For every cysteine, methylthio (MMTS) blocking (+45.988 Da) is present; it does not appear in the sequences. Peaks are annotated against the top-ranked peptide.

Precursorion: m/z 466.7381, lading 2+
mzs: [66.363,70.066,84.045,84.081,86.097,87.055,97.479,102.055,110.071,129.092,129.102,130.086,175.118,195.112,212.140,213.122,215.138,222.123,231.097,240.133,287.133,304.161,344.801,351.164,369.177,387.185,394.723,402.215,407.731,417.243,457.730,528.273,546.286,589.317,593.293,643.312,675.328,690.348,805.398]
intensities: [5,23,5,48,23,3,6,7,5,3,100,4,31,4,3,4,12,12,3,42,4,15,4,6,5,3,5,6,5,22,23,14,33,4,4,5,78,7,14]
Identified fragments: y1 +R 175.118, y2 +E 304.161, y3 +L 417.243, y4 +E 546.286, y5 +E 675.328, y6²⁺ +K 402.215, b3 +EKE 387.185, y2-NH3 287.133, y4-H2O 528.273, b2-H2O 240.133, b3-H2O 369.177, a1 102.055, precursor-H2O²⁺ 457.730, imm. E-H2O 84.045, imm. K-NH3 84.081, imm. L/I 86.097
Ranking:
- EKEELER (confidence 0.99)
PTMs: none | Chemical formula: C38H65N11O16 | Precursor mass error: +0.6 ppm | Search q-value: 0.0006 | Source protein: Serine/threonine-protein kinase GIN4 (GIN4, Q12263) | Location: 562-568 | Precursor neutral mass: 931.462 Da | Residues whose order the peaks leave open: none

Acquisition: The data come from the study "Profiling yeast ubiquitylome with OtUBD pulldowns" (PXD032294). Sample species: Saccharomyces cerevisiae. Sample details: material: whole cell lysate, affinity pulldown eluate; medium: YPD; time: mid-exponential phase. Digestion was done with trypsin. Analysis was carried out on Q Exactive.